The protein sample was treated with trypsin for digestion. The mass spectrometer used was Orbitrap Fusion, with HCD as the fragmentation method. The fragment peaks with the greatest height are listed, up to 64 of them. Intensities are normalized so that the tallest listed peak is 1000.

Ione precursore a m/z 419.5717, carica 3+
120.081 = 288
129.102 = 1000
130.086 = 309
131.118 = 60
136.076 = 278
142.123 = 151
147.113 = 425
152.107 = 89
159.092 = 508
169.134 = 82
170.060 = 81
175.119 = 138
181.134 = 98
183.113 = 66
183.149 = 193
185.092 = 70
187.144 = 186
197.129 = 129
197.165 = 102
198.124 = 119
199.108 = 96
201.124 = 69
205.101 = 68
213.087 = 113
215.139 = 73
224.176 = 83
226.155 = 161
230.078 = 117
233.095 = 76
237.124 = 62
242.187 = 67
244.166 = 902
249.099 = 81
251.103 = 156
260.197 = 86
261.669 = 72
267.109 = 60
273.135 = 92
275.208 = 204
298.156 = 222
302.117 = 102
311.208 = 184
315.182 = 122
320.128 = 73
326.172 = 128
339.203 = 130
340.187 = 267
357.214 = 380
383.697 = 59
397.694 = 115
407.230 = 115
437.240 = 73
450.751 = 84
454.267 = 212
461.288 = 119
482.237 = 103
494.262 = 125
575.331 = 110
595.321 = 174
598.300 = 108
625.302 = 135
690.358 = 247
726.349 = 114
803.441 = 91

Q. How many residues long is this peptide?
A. Residues: 10.

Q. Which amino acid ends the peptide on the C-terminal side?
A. The residue is lysine (K).

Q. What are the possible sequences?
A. KLDPIDNWKK
Certainty: secure

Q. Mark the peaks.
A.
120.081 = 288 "?"
129.102 = 1000 "y1-H2O"
130.086 = 309 "y1-NH3"
131.118 = 60 "?"
136.076 = 278 "?"
142.123 = 151 "?"
147.113 = 425 "y1"
152.107 = 89 "?"
159.092 = 508 "imm W"
169.134 = 82 "?"
170.060 = 81 "?"
175.119 = 138 "?"
181.134 = 98 "?"
183.113 = 66 "?"
183.149 = 193 "?"
185.092 = 70 "?"
187.144 = 186 "?"
197.129 = 129 "?"
197.165 = 102 "?"
198.124 = 119 "?"
199.108 = 96 "?"
201.124 = 69 "?"
205.101 = 68 "?"
213.087 = 113 "?"
215.139 = 73 "?"
224.176 = 83 "b2-H2O"
226.155 = 161 "?"
230.078 = 117 "?"
233.095 = 76 "?"
237.124 = 62 "?"
242.187 = 67 "b2"
244.166 = 902 "?"
249.099 = 81 "?"
251.103 = 156 "?"
260.197 = 86 "?"
261.669 = 72 "?"
267.109 = 60 "?"
273.135 = 92 "?"
275.208 = 204 "y2"
298.156 = 222 "?"
302.117 = 102 "?"
311.208 = 184 "?"
315.182 = 122 "?"
320.128 = 73 "?"
326.172 = 128 "int. LDP"
339.203 = 130 "b3-H2O"
340.187 = 267 "b3-NH3"
357.214 = 380 "b3"
383.697 = 59 "?"
397.694 = 115 "?"
407.230 = 115 "?"
437.240 = 73 "b4-NH3"
450.751 = 84 "y7++"
454.267 = 212 "b4"
461.288 = 119 "y3"
482.237 = 103 "?"
494.262 = 125 "?"
575.331 = 110 "y4"
595.321 = 174 "?"
598.300 = 108 "?"
625.302 = 135 "?"
690.358 = 247 "y5"
726.349 = 114 "?"
803.441 = 91 "y6"

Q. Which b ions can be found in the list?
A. b2, b3 and b4.

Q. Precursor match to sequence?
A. Calculation gives m/z 419.5714, hence an error of +0.6 ppm.

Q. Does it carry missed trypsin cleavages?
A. Missed after K1 and K9; count 2.